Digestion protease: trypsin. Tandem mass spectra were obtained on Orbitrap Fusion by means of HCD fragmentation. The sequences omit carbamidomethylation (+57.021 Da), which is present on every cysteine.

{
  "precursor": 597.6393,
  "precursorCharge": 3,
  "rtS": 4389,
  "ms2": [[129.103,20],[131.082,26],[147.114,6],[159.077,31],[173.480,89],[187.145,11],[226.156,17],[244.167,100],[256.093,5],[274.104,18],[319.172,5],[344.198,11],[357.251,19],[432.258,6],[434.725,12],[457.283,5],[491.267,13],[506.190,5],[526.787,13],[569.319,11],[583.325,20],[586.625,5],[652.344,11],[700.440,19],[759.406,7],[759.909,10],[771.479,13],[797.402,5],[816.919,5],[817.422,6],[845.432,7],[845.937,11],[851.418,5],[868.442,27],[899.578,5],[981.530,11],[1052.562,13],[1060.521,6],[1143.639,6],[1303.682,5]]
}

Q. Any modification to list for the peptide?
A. None to report.

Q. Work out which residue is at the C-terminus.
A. K, that is, lysine.

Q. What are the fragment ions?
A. {"y1-18": 129.103, "a2": 131.082, "y1": 147.114, "b2": 159.077, "y2-18": 226.156, "y2": 244.167, "b3-18": 256.093, "b3": 274.104, "internal PFV": 344.198, "y3": 357.251, "internal PFVL": 457.283, "y11(2+)": 652.344, "y6": 700.440, "y13(2+)": 759.406, "y13(2+)+i": 759.909, "y7": 771.479, "y14(2+)": 816.919, "y14(2+)+i": 817.422, "y15(2+)": 845.432, "y15(2+)+i": 845.937, "y8": 899.578, "y10": 1143.639, "y11": 1303.682}

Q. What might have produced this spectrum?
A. TGDTLCDEKAPFVLPK 99%

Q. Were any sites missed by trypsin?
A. 1, after K9.

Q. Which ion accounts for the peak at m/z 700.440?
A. The signal at m/z 700.440 corresponds to y6, namely the last 6 residues (PFVLPK), charge 1+.

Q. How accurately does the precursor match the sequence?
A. Using the theoretical m/z of 597.6380, one obtains an error of +2.2 ppm.